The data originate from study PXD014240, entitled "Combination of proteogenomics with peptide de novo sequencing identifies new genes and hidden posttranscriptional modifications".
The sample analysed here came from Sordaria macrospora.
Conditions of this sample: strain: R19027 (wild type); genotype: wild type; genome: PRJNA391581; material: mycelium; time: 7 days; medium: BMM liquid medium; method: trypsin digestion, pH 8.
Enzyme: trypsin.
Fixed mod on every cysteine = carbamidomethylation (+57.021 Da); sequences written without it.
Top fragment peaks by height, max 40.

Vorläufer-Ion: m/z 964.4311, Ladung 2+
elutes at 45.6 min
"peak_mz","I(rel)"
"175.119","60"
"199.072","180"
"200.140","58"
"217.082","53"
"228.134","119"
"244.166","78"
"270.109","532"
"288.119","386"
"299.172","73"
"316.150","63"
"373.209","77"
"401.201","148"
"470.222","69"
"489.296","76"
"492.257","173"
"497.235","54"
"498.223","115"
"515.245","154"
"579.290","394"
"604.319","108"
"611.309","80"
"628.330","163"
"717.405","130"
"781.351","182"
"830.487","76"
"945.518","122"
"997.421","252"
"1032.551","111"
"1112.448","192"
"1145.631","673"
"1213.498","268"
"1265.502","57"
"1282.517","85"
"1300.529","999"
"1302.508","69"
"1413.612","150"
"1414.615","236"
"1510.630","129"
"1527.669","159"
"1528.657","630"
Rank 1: DTAINISTDSESDSPYGR [0.99]
Modifications: none | Formula: C78H122N22O35 | Bonds covered: 12 of 17 | Protein match: FYVE zinc finger protein (SMACR_12589, A0A8S9A545) | Position in protein: 12-29 | Precursor neutral mass: 1926.848 Da
Peak annotations:
y1+ 175.119
b2-H2O+ 199.072
internal IN-CO 200.140
b2+ 217.082
internal IN 228.134
b3-H2O+ 270.109
b3+ 288.119
internal AIN 299.172
a4+ 373.209
b4+ 401.201
y4+ 492.257
b5-H2O+ 497.235
b5-NH3+ 498.223
b5+ 515.245
y5+ 579.290
b6-NH3+ 611.309
b6+ 628.330
y7+ 781.351
y9+ 997.421
y10+ 1112.448
y11+ 1213.498
y12-H2O+ 1282.517
y12+ 1300.529
y13+ 1413.612
y13+ M+1 1414.615
y14-NH3+ 1510.630
y14+ 1527.669